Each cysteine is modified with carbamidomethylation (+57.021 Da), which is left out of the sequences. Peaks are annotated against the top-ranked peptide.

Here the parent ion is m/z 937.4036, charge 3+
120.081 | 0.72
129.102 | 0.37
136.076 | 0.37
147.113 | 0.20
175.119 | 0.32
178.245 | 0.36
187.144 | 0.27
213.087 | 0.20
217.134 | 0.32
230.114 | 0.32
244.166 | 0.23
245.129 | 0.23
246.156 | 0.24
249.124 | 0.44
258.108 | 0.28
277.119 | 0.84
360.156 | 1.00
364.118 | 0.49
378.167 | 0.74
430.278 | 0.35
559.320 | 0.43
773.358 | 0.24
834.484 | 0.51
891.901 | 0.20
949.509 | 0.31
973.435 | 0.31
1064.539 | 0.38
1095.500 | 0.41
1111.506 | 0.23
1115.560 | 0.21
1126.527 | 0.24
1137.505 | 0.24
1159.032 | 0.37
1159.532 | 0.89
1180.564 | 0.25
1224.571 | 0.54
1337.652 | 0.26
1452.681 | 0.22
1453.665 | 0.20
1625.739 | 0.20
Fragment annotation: 120.08 F immonium; 136.08 Y immonium; 175.12 y1; 246.16 y2; 360.16 internal DPF; 430.28 y4; 559.32 y5; 834.48 y7; 949.51 y8; 1064.54 y9; 1224.57 y10; 1337.65 y11; 1452.68 y12
Peptide call: NETMDPFYGTSNDICDDFKEALAR with an M+1 precursor
Est. probability: 90%
Calculated mass: 2808.2007 Da
Explained intensity: 38%
Bond coverage: 10 of 23
Stretches of unproven order: N1-N12, F18-K19, A21-L22

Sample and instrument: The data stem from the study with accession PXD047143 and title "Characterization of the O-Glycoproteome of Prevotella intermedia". Organism of origin: Prevotella intermedia ATCC 25611 = DSM 20706. Sample conditions: strain: ATCC 25611. Proteins were digested with trypsin. Tandem mass spectra were obtained on Orbitrap Fusion Lumos.